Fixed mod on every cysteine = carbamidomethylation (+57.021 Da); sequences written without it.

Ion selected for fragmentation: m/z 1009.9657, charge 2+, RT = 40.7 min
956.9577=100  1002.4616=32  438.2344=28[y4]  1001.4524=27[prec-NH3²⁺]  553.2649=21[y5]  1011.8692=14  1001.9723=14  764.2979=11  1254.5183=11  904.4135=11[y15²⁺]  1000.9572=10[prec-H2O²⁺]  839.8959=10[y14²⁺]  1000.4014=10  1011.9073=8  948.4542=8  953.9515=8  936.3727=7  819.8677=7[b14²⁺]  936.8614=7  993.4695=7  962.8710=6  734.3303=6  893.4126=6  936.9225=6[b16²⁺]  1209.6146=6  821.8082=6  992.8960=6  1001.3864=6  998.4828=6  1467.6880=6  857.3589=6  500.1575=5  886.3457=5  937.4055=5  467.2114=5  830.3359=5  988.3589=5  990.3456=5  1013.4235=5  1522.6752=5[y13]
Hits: {"NPERPWETQVNDDGSFK": "90%"}
Modified residues: none
Monoisotopic mass: 2017.9130 Da
Share of listed intensity explained: 27%
Cleavages seen: 7 of 16
Residues the ladder does not order: N1-P2, P5-D12, S15-F16

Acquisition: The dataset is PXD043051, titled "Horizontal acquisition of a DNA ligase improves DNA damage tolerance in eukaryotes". This one is from Adineta vaga. Recorded for this sample: material: whole animal soluble protein extract. Enzymatic digestion was performed using trypsin. These spectra were measured on timsTOF Pro.